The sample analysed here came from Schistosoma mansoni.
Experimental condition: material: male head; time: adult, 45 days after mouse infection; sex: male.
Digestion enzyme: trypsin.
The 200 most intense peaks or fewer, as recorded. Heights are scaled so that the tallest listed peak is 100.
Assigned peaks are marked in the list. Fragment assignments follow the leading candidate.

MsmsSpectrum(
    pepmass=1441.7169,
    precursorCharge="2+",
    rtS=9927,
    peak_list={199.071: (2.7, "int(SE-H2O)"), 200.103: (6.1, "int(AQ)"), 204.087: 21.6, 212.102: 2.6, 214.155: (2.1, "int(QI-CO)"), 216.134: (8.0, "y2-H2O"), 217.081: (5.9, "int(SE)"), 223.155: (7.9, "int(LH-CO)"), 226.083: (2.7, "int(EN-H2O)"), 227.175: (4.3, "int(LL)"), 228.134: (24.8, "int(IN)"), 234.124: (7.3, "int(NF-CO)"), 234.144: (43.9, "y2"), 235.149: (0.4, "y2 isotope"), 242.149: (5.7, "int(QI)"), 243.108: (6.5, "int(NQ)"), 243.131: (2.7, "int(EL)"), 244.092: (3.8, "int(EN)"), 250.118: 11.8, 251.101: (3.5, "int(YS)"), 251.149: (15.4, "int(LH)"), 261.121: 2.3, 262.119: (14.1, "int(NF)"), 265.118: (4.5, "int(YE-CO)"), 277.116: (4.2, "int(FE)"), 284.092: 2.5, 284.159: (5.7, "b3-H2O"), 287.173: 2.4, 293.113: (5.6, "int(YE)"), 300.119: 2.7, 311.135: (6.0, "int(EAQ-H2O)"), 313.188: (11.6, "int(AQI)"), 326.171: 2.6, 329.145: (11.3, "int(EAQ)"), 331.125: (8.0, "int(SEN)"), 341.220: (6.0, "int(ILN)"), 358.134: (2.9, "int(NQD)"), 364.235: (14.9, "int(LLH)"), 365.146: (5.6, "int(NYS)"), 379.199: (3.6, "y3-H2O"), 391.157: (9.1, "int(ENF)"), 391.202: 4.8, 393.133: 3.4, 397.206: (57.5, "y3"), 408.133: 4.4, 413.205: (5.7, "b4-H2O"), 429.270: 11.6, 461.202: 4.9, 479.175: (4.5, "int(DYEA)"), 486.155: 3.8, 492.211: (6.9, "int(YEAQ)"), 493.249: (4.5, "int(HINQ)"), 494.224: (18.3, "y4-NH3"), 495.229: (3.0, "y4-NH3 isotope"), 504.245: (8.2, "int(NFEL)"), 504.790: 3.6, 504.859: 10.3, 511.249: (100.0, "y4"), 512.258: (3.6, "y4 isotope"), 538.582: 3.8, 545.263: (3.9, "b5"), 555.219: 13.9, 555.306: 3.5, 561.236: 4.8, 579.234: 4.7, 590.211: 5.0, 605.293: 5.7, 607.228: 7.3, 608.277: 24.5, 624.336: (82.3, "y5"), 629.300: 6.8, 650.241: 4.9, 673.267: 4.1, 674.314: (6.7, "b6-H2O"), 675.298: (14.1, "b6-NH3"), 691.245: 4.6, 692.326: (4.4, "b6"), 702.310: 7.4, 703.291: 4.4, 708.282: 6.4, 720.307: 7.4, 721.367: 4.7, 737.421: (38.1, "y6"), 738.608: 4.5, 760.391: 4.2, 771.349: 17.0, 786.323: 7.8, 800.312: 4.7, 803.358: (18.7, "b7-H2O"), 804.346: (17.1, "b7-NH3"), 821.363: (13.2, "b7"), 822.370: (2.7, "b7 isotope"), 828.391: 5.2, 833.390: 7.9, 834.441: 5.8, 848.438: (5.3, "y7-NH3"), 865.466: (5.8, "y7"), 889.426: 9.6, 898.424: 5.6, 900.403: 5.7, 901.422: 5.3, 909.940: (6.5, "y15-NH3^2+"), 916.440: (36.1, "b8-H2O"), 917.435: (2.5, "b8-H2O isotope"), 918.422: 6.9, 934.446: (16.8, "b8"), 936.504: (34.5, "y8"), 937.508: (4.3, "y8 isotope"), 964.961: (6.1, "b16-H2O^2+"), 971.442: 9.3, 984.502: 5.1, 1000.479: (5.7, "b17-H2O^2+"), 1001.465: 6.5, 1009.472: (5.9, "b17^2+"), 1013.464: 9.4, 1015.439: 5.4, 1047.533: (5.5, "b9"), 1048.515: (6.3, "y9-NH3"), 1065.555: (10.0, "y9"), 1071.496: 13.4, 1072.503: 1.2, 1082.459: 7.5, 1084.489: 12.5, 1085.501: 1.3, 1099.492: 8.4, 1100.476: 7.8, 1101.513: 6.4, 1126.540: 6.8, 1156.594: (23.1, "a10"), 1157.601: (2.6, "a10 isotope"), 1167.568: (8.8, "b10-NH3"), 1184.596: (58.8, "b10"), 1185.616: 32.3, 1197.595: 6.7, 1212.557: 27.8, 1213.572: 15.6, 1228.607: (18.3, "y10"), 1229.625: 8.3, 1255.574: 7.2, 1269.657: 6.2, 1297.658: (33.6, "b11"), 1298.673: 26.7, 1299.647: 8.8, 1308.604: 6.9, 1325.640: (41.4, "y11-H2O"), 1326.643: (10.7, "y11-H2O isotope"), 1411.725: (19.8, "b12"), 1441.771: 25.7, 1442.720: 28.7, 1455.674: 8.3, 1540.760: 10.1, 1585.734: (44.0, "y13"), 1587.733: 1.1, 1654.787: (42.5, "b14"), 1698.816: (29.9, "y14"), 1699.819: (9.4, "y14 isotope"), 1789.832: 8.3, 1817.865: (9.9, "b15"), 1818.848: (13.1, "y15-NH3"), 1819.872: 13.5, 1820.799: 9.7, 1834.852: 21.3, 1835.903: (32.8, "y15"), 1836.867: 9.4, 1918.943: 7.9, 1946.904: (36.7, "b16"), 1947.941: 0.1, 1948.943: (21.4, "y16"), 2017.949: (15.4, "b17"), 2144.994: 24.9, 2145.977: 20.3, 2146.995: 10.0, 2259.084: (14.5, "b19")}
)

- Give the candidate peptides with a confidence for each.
  LTSENFELLHINQDYEAQILNYSK
Estimated confidence: 99%
Not ruled out: none found

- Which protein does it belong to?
  Paramyosin (P06198), residues 196 to 219; the same sequence is also encoded elsewhere (other genes: 1).

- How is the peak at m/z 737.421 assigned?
  At m/z 737.421: y6, corresponding to the last 6 residues (ILNYSK), charge 1+.

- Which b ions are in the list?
  b5, b6, b7, b8, b9, b10, b11, b12, b14, b15, b16, b17 and b19.

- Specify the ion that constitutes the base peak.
  The peak at m/z 511.249 is y4: the last 4 residues (NYSK), charge 1+.